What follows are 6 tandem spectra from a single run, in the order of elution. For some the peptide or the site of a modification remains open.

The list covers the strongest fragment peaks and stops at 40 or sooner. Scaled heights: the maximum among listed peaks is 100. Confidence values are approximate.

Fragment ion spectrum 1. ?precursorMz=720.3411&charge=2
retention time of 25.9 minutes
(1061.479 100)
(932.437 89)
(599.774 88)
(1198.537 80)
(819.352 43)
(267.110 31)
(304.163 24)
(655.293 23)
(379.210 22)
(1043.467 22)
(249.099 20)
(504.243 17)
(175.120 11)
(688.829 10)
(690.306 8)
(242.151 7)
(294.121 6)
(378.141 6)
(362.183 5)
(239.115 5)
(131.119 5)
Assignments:
  175.120 y1
  239.115 int(HE-28)
  242.151 b2
  249.099 int(HE-18)
  267.110 int(HE)
  304.163 y2
  362.183 b3-17
  379.210 b3
  504.243 y4
  599.774 y9^2
  655.293 y10-17^2
  690.306 y5
  819.352 y6
  932.437 y7
  1043.467 y8-18
  1061.479 y8
  1198.537 y9
First choice: IQHELEE(+57.02)AEER
Assignment confidence: speculative
Close rivals: LQHELEE(+57.02)AEER, speculative

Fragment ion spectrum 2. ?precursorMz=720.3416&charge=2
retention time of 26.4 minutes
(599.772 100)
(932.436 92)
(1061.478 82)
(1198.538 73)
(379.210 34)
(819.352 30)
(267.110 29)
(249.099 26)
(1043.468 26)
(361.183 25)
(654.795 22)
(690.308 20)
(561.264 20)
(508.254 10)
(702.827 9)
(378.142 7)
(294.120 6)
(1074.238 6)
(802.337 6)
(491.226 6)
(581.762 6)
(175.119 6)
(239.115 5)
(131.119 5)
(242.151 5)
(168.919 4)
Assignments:
  175.119 y1
  239.115 int(HE-28)
  242.151 b2
  249.099 int(HE-18)
  267.110 int(HE)
  361.183 y2
  379.210 b3
  491.226 b4-17
  508.254 b4
  561.264 y4
  599.772 y9^2
  654.795 y10-18^2
  690.308 y5
  819.352 y6
  932.436 y7
  1043.468 y8-18
  1061.478 y8
  1198.538 y9
First choice: IQHELEEAEE(+57.02)R
Assignment confidence: speculative
Close rivals: LQHELEEAEE(+57.02)R, speculative

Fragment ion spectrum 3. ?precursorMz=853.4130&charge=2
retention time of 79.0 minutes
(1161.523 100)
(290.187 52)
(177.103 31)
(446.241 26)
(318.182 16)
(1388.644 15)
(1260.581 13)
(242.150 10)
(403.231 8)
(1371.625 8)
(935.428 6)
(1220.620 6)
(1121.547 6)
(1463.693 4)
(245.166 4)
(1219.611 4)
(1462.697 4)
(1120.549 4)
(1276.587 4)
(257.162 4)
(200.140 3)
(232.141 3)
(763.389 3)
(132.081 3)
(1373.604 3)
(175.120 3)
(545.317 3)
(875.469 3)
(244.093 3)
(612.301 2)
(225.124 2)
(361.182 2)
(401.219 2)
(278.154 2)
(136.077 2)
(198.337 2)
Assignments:
  175.120 y1
  177.103 a1
  232.141 y2
  242.150 int(IQ)
  244.093 int(EN)
  290.187 a2
  318.182 b2
  361.182 y3
  446.241 b3
  935.428 y8
  1161.523 y10
  1260.581 y11
  1371.625 y12-17
  1388.644 y12
First choice: (+57.02)-FIQVPENMSIEEGR
Assignment confidence: fair
Close rivals: none

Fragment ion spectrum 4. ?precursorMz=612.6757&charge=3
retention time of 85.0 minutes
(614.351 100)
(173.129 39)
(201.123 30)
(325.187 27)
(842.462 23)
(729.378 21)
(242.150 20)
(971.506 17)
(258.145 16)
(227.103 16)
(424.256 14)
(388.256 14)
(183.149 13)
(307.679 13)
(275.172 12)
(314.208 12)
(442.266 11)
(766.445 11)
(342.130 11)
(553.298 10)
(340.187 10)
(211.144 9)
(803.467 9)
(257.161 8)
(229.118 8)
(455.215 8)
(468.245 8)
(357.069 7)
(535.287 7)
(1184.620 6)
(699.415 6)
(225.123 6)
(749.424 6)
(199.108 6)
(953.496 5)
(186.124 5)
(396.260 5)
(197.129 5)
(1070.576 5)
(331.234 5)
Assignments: none
First choice: not identified

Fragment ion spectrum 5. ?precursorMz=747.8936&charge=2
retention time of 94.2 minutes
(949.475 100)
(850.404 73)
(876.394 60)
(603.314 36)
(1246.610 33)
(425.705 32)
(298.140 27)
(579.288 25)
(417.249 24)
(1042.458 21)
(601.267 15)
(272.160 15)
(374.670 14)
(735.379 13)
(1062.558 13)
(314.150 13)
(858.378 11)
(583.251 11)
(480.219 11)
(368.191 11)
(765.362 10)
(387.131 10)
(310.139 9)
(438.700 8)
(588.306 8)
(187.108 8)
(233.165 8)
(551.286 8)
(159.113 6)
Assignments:
  159.113 int(SV-28)
  187.108 int(SV)
  368.191 b7^2
  425.705 b8^2
  480.219 b5
  579.288 b6
  735.379 b7
  850.404 b8
  949.475 b9
  1062.558 b10
  1246.610 b12-18
First choice: GAVHDVK(+27.99)DVLDSVL
Assignment confidence: tentative
Close rivals: none

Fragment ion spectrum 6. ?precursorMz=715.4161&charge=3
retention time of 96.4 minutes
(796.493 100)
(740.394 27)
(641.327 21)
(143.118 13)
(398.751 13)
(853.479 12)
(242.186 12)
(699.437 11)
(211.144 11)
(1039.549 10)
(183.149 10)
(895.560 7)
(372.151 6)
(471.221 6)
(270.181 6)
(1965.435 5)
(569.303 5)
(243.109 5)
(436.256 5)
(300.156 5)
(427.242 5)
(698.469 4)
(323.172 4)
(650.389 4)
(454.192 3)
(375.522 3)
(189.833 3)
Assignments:
  143.118 a1
  183.149 int(PL-28)
  211.144 int(PL)
  242.186 a2
  243.109 int(NQ)
  270.181 b2
  300.156 int(LAD)
  323.172 int(PPQ)
  372.151 int(NQE)
  398.751 y7^2
  436.256 int(PPQL)
  471.221 int(VNQE)
  641.327 b5
  650.389 int(PPQLTI)
  699.437 y6
  740.394 b6
  796.493 y7
  853.479 b7
  895.560 y8
  1039.549 b9
First choice: (+57.02)-LVNQEVLADPLVPPQLTIK
Assignment confidence: speculative
Close rivals: none

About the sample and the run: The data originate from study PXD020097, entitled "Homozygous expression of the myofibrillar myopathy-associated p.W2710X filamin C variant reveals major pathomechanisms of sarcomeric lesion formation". The sample derives from Mus musculus. Sample details: material: soleus muscle fiber sarcoplasm, laser-microdissected; extract: tryptic digest. The proteins were cleaved with trypsin. Instrument for these spectra: Q Exactive.